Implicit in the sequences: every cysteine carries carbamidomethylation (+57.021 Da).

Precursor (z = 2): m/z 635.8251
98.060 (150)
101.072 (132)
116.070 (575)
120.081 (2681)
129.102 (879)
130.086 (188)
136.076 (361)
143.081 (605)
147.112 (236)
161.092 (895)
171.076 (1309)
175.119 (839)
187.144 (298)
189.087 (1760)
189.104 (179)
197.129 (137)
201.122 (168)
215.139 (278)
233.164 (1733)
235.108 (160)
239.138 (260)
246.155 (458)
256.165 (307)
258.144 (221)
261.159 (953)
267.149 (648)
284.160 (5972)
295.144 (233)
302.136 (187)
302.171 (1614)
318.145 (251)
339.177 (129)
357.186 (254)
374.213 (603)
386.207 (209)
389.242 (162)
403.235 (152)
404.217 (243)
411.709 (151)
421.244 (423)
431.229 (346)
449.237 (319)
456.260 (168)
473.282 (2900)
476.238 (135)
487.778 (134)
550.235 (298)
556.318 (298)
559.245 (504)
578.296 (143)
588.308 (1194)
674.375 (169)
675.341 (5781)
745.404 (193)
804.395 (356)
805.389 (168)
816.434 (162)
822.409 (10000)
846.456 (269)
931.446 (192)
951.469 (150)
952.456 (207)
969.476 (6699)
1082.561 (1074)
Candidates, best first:
* STLFFSDVQAR (99%)
Mods: none
Molecular formula: C57H87N15O18
Calculated mass: 1269.6354 Da
Mass error: +0.2 ppm
Intensity explained: 87%
Protein: Aryl-phospho-beta-d-glucosidase (BATR1942_17655, A0ABN3ZHN1)
Residues: 256-266
Organism: Bacillus atrophaeus
Order not shown by the fragments: S1-T2
Annotation: y7 at 822.41 | y8 at 969.48 | b3-H2O at 284.16 | y6 at 675.34 | y4 at 473.28 | imm(F) at 120.08 | b2 at 189.09 | int LF-CO at 233.16 | b3 at 302.17 | b2-H2O at 171.08 | y5 at 588.31 | y9 at 1082.56 | int LF at 261.16 | a2 at 161.09 | y1 at 175.12 | int FF-CO at 267.15 | y3 at 374.21 | y2 at 246.16 | a4 at 421.24 | y7-H2O at 804.40 | b4-H2O at 431.23 | b4 at 449.24 | int TL-CO at 187.14 | int TL at 215.14 | y3-NH3 at 357.19 | int FF at 295.14 | y8-NH3 at 952.46 | int SDV at 302.14 | y4-NH3 at 456.26 | y7-NH3 at 805.39 | int FS at 235.11 | y7²⁺ at 411.71 | y8-H2O at 951.47 | b5-H2O at 578.30 | int TL-H2O at 197.13 | y8-H2O²⁺ at 476.24 | imm(Q) at 101.07

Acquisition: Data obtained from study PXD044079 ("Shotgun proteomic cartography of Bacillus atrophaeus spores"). Material from Bacillus atrophaeus ATCC 9372 was analysed. Sample details: strain: ATCC 9372; material: spores; extract: SDS-PAGE single band, trypsin digest. Enzymatic digestion was performed using trypsin. Mass spectrometer: Q Exactive HF.